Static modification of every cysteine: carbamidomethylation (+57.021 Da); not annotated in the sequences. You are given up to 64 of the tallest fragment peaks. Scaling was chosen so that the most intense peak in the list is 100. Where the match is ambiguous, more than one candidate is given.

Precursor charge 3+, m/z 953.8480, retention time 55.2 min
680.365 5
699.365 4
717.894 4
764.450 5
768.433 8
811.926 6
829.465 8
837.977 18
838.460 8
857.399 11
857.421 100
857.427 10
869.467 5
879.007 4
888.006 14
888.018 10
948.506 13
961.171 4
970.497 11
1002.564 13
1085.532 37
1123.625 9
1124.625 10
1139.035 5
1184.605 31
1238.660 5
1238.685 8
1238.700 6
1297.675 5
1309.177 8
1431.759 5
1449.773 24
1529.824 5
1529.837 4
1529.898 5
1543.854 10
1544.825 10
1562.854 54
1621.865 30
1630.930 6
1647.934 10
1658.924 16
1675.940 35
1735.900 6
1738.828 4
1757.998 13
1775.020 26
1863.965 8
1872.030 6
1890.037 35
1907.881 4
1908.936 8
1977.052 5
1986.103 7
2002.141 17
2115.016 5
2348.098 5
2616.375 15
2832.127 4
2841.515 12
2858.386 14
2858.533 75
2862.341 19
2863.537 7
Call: IKNLN[Deamidated]DALIQNPNLLVDIPCNELPK
Estimated confidence: uncertain
Next best: IKN[Deamidated]LNDALIQNPNLLVDIPCNELPK (uncertain)
Protein: Uncharacterized protein (D1632_12735, A0A3M7L8Y0)
Organism: Chryseobacterium nematophagum
Measured neutral mass: 2858.522 Da
Peak labels, assuming the first: 699.37: b(6)+ | 829.47: b(15)-H2O++ | 857.42: y(7)+ | 879.01: b(16)-H2O++ | 888.01: b(16)++ | 970.50: y(8)+ | 1085.53: y(9)+ | 1124.63: b(10)+ | 1184.61: y(10)+ | 1238.69: b(11)+ | 1297.68: y(11)+ | 1431.76: b(13)-H2O+ | 1449.77: b(13)+ | 1544.83: b(14)-H2O+ | 1562.85: b(14)+ | 1621.87: y(14)+ | 1658.92: b(15)-NH3+ | 1675.94: b(15)+ | 1735.90: y(15)+ | 1758.00: b(16)-NH3+ | 1775.02: b(16)+ | 1863.97: y(16)+ | 1872.03: b(17)-H2O+ | 1890.04: b(17)+ | 1977.05: y(17)+ | 1986.10: b(18)-NH3+ | 2616.38: b(23)+

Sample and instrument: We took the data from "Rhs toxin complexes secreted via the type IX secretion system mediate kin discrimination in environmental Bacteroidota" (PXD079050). Sampled organism(s): Chryseobacterium nematophagum. Recorded for this sample: material: culture supernatant (secreted proteins); genotype: wild type; time: overnight culture; extract: TCA precipitation. The protease here was trypsin. The instrument in this experiment was timsTOF HT.